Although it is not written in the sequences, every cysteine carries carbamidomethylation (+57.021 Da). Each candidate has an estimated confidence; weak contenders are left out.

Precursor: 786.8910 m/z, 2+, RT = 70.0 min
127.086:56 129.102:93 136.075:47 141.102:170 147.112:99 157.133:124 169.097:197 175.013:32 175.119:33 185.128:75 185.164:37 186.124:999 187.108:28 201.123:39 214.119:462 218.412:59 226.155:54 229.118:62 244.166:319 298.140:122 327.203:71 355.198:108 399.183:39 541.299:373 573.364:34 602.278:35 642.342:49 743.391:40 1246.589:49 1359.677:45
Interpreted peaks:
m/z 129.102: y1-H2O
m/z 141.102: internal PA-CO
m/z 147.112: y1
m/z 169.097: internal PA
m/z 186.124: a2
m/z 201.123: internal LD-CO
m/z 214.119: b2
m/z 226.155: y2-H2O
m/z 229.118: internal LD
m/z 244.166: y2
m/z 298.140: internal PAE
m/z 327.203: b3
m/z 355.198: y3-H2O
m/z 541.299: y5
m/z 642.342: y6
m/z 743.391: y7
m/z 1246.589: y12
m/z 1359.677: y13
Top hit: NVLDADTTTTPAEPK 0.99
Error: -0.3 ppm; Intensity explained: 85%; Taxon: Aspergillus fumigatus; Observed mass: 1571.767 Da; Order not shown by the fragments: N1-V2, D4-T8, P11-E13

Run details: This sample is of Aspergillus fumigatus CEA10 origin. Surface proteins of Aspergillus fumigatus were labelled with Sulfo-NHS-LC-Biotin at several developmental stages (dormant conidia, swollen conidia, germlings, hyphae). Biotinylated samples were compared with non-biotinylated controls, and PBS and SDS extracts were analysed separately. The sample: strain: CEA10; extract: SDS buffer extract. The proteins had been digested by trypsin. Mass spectrometer: Q Exactive HF.